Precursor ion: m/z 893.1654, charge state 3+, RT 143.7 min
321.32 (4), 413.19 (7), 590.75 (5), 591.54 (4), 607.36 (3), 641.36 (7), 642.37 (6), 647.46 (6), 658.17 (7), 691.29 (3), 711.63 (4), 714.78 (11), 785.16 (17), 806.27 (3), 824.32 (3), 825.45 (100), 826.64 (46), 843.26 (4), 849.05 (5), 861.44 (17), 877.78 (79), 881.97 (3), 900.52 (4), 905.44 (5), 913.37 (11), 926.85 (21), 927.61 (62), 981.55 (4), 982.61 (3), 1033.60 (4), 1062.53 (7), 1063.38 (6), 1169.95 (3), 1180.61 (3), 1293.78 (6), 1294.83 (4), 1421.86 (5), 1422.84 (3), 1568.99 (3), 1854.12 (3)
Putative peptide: [TMT6plex]-GQYLDVQFLQFQGVPSPPAK[TMT6plex] (99%)
PTMs: a TMT 6/10/11-plex tag on the N-terminus and a TMT 6/10/11-plex tag on K20 | Calculated monoisotopic mass: 2676.4681 Da | Precursor error: +2.3 ppm | Matched intensity: 69% | Bond coverage: 12 of 19 | Neutral mass: 2676.474 Da | Residues the ladder does not order: G1-L4, P15-S16, P17-K20
Matched peaks:
321.32 4 y4²⁺
413.19 7 y6²⁺
590.75 5 b8²⁺
591.54 4 n/a
607.36 3 n/a
641.36 7 y4
642.37 6 n/a
647.46 6 b9²⁺
658.17 7 n/a
691.29 3 b4
711.63 4 b10²⁺
714.78 11 n/a
785.16 17 b11²⁺
806.27 3 b5
824.32 3 n/a
825.45 100 y6
826.64 46 y6+i
843.26 4 n/a
849.05 5 b12²⁺
861.44 17 n/a
877.78 79 b13²⁺
881.97 3 n/a
900.52 4 n/a
905.44 5 b6
913.37 11 n/a
926.85 21 b14²⁺
927.61 62 n/a
981.55 4 y8
982.61 3 y8+i
1033.60 4 b7
1062.53 7 n/a
1063.38 6 n/a
1169.95 3 n/a
1180.61 3 b8
1293.78 6 b9
1294.83 4 b9+i
1421.86 5 b10
1422.84 3 b10+i
1568.99 3 b11
1854.12 3 n/a

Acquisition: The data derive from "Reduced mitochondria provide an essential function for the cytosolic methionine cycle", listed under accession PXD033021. Derived from Paratrimastix pyriformis. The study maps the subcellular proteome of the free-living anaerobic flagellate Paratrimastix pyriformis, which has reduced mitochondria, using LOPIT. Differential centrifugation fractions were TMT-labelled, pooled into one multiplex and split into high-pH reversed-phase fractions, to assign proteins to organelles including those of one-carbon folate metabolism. The sample: material: cells; tmt channels: differential centrifugation subcellular fractions (LOPIT). For digestion, trypsin was used. Instrument: Orbitrap Fusion, CID. Fragment tolerance: 0.5 m/z.